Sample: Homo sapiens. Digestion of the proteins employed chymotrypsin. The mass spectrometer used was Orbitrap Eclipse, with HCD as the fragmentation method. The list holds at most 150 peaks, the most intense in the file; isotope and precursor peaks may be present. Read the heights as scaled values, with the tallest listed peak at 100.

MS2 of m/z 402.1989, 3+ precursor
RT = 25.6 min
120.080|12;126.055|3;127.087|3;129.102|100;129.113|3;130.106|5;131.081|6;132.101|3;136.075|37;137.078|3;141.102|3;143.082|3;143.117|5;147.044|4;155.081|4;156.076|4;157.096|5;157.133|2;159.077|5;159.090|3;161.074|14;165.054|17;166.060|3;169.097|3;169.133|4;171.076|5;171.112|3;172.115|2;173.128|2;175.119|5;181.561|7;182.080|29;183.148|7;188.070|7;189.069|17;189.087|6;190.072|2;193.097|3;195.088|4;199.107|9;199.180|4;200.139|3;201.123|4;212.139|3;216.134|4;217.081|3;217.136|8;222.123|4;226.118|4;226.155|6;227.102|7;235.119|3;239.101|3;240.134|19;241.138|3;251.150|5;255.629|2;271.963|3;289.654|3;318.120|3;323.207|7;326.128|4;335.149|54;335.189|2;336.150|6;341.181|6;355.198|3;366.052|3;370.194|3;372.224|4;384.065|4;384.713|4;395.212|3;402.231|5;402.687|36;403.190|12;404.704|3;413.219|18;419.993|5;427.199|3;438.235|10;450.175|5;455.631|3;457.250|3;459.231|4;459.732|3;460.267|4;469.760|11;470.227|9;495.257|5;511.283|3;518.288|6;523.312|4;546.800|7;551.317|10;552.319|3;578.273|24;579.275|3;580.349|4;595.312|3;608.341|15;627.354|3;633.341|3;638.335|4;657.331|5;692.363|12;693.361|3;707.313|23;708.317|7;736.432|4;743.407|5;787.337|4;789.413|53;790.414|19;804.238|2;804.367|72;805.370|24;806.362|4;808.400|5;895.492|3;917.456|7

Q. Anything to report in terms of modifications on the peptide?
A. Modified: yes (carbamidomethylation on C9).

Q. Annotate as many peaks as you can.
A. a2 (129.10), imm(R) (129.11), a2 13C (130.11), b2 (157.10), y1 (175.12), y3-17^2 (217.08), y2-17 (318.12), y2 (335.15), y2 13C (336.15), PEK internal (355.20), y3 (450.18), y7^2 (459.23), y7^2 13C (459.73), PEKD internal (470.23), y4 (578.27), y4 13C (579.28), y5 (707.31), y5 13C (708.32), y6-17 (787.34), y6 (804.37), y6 13C (805.37), y7 (917.46)

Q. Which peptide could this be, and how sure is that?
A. VGMLPEKDC[+57.0215]R
Probability correct: 0.99

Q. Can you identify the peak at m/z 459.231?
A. Assignment for m/z 459.231: y7^2, i.e. the last 7 residues (LPEKDCR), charge 2+.

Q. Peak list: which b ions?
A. b2.